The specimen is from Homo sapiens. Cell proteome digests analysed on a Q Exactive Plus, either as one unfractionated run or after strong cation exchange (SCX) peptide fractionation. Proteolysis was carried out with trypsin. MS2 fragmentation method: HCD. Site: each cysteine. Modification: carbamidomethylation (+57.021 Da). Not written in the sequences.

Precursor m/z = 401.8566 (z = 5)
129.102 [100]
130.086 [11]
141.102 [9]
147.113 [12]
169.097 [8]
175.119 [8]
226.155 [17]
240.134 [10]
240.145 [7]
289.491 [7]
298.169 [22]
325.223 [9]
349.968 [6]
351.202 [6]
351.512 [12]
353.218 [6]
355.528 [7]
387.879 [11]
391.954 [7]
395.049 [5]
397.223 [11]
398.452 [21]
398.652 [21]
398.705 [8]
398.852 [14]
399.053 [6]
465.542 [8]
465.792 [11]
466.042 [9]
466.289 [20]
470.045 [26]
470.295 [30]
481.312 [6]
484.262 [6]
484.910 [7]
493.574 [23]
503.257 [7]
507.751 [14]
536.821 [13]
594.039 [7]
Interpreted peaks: 147.113 [y1], 536.821 [y9^2], 466.289 [y12^3], 594.039 [y16^3], 226.155 [b2], 481.312 [b5], 129.102 [y1-18], 130.086 [y1-17], 351.202 [b4-17], 398.452 [p-17^5], 240.134 [internal-PAA], 325.223 [internal-PKV], 353.218 [internal-PAAL], 398.652 [p-17^5 M+1], 398.852 [p-17^5 M+2], 399.053 [p-17^5 M+3]
Sequence: KPAALKPKVPKKEESVKK
Assignment confidence: 0.90
Molecular formula: C92H165N25O24 | Theoretical neutral mass: 2004.2459 Da | Explained intensity: 51% | Protein: Microtubule-associated protein 1B (MAP1B, P46821) | Observed mass: 2004.247 Da | Stretches of unproven order: K1-P2, A3-L5, P7-V9, P10-K17